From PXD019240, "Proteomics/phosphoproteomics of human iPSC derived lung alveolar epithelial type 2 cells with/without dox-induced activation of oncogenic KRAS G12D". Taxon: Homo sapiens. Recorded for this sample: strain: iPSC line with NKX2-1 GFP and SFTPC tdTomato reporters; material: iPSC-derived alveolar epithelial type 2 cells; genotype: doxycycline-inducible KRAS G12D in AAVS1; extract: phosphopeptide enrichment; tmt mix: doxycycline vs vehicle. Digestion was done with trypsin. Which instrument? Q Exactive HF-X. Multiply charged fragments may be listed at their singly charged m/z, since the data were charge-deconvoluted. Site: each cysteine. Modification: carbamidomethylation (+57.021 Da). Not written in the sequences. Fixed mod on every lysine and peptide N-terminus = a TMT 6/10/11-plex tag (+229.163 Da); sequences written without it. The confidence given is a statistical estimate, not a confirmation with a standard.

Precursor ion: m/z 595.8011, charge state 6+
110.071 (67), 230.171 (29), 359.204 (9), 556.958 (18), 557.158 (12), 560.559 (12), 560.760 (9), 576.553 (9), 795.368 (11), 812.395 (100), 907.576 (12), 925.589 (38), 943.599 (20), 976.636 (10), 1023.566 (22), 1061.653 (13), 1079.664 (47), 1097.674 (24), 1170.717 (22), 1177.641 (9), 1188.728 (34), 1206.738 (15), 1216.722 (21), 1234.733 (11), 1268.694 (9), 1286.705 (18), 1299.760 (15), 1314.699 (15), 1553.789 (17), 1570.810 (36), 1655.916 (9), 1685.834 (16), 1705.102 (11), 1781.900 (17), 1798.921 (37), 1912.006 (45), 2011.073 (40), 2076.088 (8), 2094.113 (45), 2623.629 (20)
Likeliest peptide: IS(+79.97)SKS(+79.97)PGHM(+15.99)VILDQTKGDHCRPSR
Estimated probability: 0.50
Also possible: ISS(+79.97)KS(+79.97)PGHM(+15.99)VILDQTKGDHCRPSR [0.30]; IS(+79.97)S(+79.97)KSPGHM(+15.99)VILDQTKGDHCRPSR [0.10]
These differ only in where the modification sits.
Protein match: SAFB-like transcription modulator (SLTM, Q9NWH9); Protein's organism: Homo sapiens; Neutral mass: 3568.763 Da
Ion assignments, taking the likeliest candidate: y3 at 359.204; y6 at 812.395; y11 at 1570.810; y12 at 1685.834; y13 at 1798.921; y14 at 1912.006; y15 at 2011.073; y6-NH3 at 795.368; y11-NH3 at 1553.789; y13-NH3 at 1781.900; y16-CH4SO at 2094.113; b5-H3PO4 at 1023.566; b7-H3PO4 at 1177.641; b8-H3PO4 at 1314.699; immonium H at 110.071; whole tag at 230.171